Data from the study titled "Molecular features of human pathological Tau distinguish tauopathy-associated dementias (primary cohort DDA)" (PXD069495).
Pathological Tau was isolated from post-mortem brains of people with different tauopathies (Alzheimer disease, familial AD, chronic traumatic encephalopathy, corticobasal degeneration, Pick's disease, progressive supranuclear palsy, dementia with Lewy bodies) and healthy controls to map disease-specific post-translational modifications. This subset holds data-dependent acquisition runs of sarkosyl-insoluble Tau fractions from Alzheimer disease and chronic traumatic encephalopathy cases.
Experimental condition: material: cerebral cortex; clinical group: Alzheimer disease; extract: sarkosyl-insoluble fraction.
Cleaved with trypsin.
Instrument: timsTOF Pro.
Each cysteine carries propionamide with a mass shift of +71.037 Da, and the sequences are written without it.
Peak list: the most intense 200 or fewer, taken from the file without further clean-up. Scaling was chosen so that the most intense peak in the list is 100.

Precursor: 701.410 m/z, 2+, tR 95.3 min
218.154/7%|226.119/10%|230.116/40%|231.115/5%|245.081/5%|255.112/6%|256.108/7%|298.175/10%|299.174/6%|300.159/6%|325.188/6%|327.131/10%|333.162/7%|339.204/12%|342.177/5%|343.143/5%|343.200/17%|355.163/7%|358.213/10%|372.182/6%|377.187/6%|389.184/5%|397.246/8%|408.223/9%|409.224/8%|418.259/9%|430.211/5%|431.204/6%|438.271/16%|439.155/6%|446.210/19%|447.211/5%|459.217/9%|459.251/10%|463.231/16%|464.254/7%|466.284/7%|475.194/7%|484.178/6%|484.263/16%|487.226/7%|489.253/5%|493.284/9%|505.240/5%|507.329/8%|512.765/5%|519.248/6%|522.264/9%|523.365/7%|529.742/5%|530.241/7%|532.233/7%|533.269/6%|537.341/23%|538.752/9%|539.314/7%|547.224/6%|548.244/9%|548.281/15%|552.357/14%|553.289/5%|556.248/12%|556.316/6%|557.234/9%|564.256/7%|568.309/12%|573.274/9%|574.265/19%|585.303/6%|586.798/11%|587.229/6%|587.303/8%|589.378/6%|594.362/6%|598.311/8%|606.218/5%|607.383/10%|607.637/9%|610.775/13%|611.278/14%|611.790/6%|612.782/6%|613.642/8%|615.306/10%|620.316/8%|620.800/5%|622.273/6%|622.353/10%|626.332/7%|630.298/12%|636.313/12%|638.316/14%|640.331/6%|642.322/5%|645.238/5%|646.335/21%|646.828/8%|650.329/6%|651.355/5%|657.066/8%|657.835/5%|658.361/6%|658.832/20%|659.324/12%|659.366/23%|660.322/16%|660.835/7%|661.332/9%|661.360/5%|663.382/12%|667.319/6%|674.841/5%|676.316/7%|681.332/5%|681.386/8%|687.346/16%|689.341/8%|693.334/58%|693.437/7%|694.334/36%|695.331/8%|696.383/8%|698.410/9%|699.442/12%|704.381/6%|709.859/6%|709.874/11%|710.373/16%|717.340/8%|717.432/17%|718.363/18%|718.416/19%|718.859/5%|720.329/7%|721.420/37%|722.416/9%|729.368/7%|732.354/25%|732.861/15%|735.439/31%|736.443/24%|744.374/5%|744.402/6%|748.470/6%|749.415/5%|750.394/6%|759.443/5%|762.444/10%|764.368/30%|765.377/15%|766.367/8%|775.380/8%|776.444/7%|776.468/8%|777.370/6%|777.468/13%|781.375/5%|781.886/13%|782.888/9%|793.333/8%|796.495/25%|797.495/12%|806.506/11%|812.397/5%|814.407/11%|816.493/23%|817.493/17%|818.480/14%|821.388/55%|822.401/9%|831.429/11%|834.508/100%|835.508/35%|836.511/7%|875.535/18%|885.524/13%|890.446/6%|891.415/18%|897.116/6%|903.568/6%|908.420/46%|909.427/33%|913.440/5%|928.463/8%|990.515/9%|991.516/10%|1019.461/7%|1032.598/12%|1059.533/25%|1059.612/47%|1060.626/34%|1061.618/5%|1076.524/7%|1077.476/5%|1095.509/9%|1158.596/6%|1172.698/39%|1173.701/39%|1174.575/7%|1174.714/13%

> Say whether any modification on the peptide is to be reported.
None to report.

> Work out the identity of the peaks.
230.116 y_2, 343.200 y_3, 568.309 y_5, 681.386 y_6, 397.246 b_4, 607.383 b_6, 721.420 b_7, 834.508 b_8, 1059.612 b_10, 1172.698 b_11, 325.188 y_3-H2O, 589.378 b_6-H2O, 816.493 b_8-H2O, 298.175 PSL internal, 339.204 LPQ internal, 438.271 LPLN internal, 622.353 PSLPLN internal, 663.382 PLNLPQ internal, 817.493 b_8-H2O iso1, 835.508 b_8 iso1, 836.511 b_8 iso2, 1173.701 b_11 iso1, 1174.714 b_11 iso2

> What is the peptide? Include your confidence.
VPSLPLNLPQIPN
Probability: 98%

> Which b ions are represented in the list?
b4, b6, b7, b8, b10 and b11.

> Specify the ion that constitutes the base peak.
The peak at m/z 834.508 comes from b_8, that is, the first 8 residues (VPSLPLNL), charge 1+.